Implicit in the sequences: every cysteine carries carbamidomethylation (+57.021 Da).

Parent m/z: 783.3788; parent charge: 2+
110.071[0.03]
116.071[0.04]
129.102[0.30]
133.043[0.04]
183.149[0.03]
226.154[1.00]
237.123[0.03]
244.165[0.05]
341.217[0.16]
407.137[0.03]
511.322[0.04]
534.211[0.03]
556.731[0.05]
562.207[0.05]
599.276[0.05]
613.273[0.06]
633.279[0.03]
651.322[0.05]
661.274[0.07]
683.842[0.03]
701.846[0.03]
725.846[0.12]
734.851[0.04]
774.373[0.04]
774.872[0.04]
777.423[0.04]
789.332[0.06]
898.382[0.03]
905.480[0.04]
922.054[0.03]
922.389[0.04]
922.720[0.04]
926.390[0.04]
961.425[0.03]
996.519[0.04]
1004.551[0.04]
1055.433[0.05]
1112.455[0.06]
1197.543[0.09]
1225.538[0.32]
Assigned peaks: y1 at 116.071, y2 at 244.165, y3 at 341.217, y5 at 511.322, y7 at 777.423, y8 at 905.480, y9 at 1004.551, y11²⁺ at 651.322, y12²⁺ at 701.846, b4 at 562.207, b5 at 661.274, b6 at 789.332, b7 at 926.390, b8 at 1055.433, b9 at 1112.455, b9²⁺ at 556.731, b10 at 1225.538, b10²⁺ at 613.273, b12²⁺ at 725.846, y2-H2O at 226.154, b3-H2O at 407.137, a2 at 237.123, a4 at 534.211, a5 at 633.279, a10 at 1197.543, prec-H2O²⁺ at 774.373, prec-NH3²⁺ at 774.872, imm. H at 110.071, imm. C(cam) at 133.043
Peptide matches:
1. YTCHVQHEGLPKP (prob. 0.99)
Molecular formula: C69H104N20O20S; Calculated monoisotopic mass: 1564.7456 Da; Bonds covered: 11 of 12; Precursor neutral mass: 1564.743 Da; Order not fixed by the main ion series: C3-H4

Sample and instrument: Origin (species): Homo sapiens. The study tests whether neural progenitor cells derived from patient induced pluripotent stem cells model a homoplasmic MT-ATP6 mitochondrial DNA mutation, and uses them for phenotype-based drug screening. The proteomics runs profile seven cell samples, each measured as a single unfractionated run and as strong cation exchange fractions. The sample: method: strong cation exchange fractionation; extract: strong cation exchange peptide fraction; fraction: SCX fraction X. Fragmented by HCD.